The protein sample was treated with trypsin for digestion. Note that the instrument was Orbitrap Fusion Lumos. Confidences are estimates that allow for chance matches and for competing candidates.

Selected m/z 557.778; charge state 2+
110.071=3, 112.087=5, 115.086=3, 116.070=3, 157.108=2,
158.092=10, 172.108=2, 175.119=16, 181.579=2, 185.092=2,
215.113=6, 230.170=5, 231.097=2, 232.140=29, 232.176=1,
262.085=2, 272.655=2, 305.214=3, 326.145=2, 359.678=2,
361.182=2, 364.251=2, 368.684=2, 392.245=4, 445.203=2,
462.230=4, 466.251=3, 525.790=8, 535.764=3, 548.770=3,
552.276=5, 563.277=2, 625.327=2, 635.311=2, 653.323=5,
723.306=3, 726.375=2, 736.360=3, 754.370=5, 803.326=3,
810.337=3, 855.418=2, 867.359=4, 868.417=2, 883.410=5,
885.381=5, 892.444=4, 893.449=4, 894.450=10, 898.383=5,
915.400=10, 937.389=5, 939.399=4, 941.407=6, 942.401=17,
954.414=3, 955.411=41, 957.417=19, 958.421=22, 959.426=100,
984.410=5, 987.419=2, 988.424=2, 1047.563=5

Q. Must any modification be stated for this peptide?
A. Yes. To be listed: a TMTpro tag on the N-terminus and carbamidomethylation on C2.

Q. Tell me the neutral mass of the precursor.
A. Evaluating 2 × (m/z − 1.00728) gives 1113.541 Da.

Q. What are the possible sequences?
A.
1. [+304.2071]-SC[+57.0215]TTEGR (99%)

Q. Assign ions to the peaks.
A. 112.087 -> immonium R-NH3, 157.108 -> y1-H2O, 158.092 -> y1-NH3, 175.119 -> y1, 215.113 -> y2-NH3, 232.140 -> y2, 305.214 -> cleaved tag, 361.182 -> y3, 364.251 -> a1, 392.245 -> b1, 445.203 -> y4-NH3, 462.230 -> y4, 548.770 -> p-H2O(2+), 552.276 -> b2, 563.277 -> y5, 625.327 -> a3, 635.311 -> b3-H2O, 653.323 -> b3, 723.306 -> y6, 726.375 -> a4, 736.360 -> b4-H2O, 754.370 -> b4, 855.418 -> a5, 883.410 -> b5